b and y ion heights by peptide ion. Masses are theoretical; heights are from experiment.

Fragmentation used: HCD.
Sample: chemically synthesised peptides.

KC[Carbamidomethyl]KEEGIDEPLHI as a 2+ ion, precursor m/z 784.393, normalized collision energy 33
1299.625:1765 (b11)
1279.653:810 (y11)
1151.558:685 (y10)
1089.488:1327 (b9)
1022.515:720 (y9)
960.445:893 (b8)
893.473:1516 (y8)
845.419:655 (b7)
723.367:744 (y6)
720.345:848 (y12++)
718.846:2318 (b12++)
675.313:464 (b5)
640.330:687 (y11++)
608.340:860 (y5)
546.270:351 (b4)
479.298:2395 (y4)
417.228:674 (b3)
382.245:533 (y3)
289.133:2900 (b2)
269.161:9999 (y2)

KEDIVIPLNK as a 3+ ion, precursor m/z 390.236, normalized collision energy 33
698.408:182 (b6)
585.324:5229 (b5)
584.377:965 (y5)
486.256:3769 (b4)
471.293:9999 (y4)
456.282:95 (y8++)
374.240:2315 (y3)
373.172:2229 (b3)
261.156:7123 (y2)
258.145:1953 (b2)
236.150:2822 (y4++)
147.113:1659 (y1)

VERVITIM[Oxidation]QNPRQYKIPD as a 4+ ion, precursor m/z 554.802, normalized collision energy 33
1016.552:102 (y8)
958.539:130 (b8)
937.009:134 (b15++)
916.490:140 (y15++)
872.962:95 (b14++)
811.504:607 (b7)
810.414:225 (y13++)
791.430:121 (b13++)
759.890:354 (y12++)
706.377:325 (y17+++)
703.348:1117 (y11++)
698.420:2636 (b6)
663.363:349 (y16+++)
662.703:83 (b16+++)
629.831:556 (y10++)
597.372:1644 (b5)
565.801:323 (y9++)
508.780:461 (y8++)
506.929:216 (y12+++)
484.288:1348 (b4)
479.773:54 (b8++)
472.277:81 (y4)
469.235:137 (y11+++)
385.219:792 (b3)
349.713:478 (b6++)
344.182:635 (y3)
299.190:158 (b5++)
242.648:171 (b4++)
231.098:9999 (y2)
229.118:259 (b2)
193.113:45 (b3++)
134.045:678 (y1)

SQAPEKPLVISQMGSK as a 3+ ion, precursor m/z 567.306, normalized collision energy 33
1316.724:204 (y12)
1187.682:354 (y11)
1063.615:110 (b10)
1059.587:6591 (y10)
962.534:525 (y9)
950.531:570 (b9)
851.462:549 (b8)
849.450:1510 (y8)
750.381:3730 (y7)
742.911:4848 (y14++)
738.378:73 (b7)
707.392:3874 (y13++)
658.866:212 (y12++)
641.325:412 (b6)
637.297:4526 (y6)
594.344:2016 (y11++)
550.265:784 (y5)
532.311:350 (b10++)
530.297:598 (y10++)
475.769:163 (b9++)
426.235:1180 (b8++)
422.207:1265 (y4)
375.694:145 (y7++)
369.693:64 (b7++)
321.166:238 (b6++)
319.152:92 (y6++)
291.166:1053 (y3)
287.135:2722 (b3)
234.145:438 (y2)
216.098:9999 (b2)
147.113:732 (y1)